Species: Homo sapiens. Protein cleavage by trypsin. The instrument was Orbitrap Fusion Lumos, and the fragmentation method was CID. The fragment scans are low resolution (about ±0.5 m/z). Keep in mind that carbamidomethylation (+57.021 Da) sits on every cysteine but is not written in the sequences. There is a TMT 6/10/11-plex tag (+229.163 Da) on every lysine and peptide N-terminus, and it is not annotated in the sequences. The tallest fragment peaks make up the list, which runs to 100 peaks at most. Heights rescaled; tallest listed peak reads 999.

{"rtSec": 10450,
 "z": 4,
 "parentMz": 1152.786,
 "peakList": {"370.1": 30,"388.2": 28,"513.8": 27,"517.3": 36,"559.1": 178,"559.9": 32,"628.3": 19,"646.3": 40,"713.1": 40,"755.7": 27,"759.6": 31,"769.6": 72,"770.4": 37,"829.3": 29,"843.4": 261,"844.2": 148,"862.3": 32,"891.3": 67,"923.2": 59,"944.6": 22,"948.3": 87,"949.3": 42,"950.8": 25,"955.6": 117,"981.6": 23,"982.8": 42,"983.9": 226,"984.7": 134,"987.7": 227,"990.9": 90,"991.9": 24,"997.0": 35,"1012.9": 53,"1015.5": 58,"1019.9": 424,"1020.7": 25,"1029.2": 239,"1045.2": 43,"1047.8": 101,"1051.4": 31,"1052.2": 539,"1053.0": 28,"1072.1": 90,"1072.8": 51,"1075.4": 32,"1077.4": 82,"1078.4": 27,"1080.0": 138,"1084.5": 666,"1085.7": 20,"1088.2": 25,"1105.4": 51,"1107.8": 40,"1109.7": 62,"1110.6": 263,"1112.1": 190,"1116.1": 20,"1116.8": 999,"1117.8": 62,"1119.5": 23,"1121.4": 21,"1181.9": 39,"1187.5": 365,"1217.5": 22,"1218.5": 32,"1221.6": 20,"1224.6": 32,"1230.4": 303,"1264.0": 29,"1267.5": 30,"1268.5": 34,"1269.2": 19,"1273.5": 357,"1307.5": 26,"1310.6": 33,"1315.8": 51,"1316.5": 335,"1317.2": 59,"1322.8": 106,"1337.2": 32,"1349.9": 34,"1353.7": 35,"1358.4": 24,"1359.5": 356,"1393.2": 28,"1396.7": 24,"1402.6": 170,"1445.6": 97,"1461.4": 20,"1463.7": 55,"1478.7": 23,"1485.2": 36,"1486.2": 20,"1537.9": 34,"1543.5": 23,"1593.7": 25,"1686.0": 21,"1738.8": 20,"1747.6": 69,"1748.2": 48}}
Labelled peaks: 1051.4 [y8]; 1273.5 [y20++]; 646.3 [b4]; 759.6 [b5]; 1116.8 [b6]; 559.1 [b6++]; 1537.9 [b10]; 948.3 [b13++]; 983.9 [b14++]; 843.4 [b11++ or y20-H2O+++]; 1117.8 [b6 13C]
First choice: SISEIKPPNLFPLAPQEITHCHDEDDDEEEEEEEE [high]
Chemical formula: C191[13C]8H301N45[15N]2O76S; Calculated monoisotopic mass: 4607.1063 Da; Intensity explained: 24%